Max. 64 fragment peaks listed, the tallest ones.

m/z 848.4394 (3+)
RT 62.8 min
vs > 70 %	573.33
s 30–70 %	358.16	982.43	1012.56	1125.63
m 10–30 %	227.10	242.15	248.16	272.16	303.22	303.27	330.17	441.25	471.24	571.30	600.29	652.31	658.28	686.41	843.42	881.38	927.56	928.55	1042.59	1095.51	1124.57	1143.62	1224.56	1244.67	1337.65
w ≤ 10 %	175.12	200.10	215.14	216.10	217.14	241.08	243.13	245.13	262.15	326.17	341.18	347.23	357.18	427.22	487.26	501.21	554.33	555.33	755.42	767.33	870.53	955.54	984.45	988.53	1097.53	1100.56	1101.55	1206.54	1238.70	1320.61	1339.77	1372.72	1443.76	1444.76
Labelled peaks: y2 = 248.16 | b3 = 272.16 | int(PEV) = 326.17 | int(EVT) = 330.17 | y3 = 347.23 | int(INE) = 357.18 | int(PEVT) = 427.22 | b5 = 487.26 | int(NEWA) = 501.21 | y5 = 573.33 | y6 = 686.41 | b8 = 843.42 | y7 = 870.53 | y8 = 927.56 | y9 = 1042.59 | b10 = 1100.56 | y10-H2O = 1125.63 | y10 = 1143.62 | y11 = 1244.67 | y12 = 1372.72 | y13 = 1443.76 | y13 M+1 = 1444.76
Shortlist:
  SALQSINEWAAQTTDGK[Propionyl]LPEVTK, probability 90%
Mods: propionylation on K17
Theoretical neutral mass: 2542.2915 Da
Matched intensity: 42%
Bond coverage: 14 of 22
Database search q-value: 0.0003
Source protein: Serpin H1 (SERPINH1, P50454)
Residues: 168-190
Neutral mass: 2542.296 Da
Residues the ladder does not order: S1-L3, Q4-S5, I6-E8, W9-A10, P19-E20, T22-K23

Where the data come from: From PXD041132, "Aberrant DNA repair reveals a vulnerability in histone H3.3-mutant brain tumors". The origin of the sample is Homo sapiens. Experimental condition: strain: U2OS; material: cells (histone gel bands from total extract). Protease for the digest: trypsin. Instrument = Q Exactive HF; fragmentation = HCD.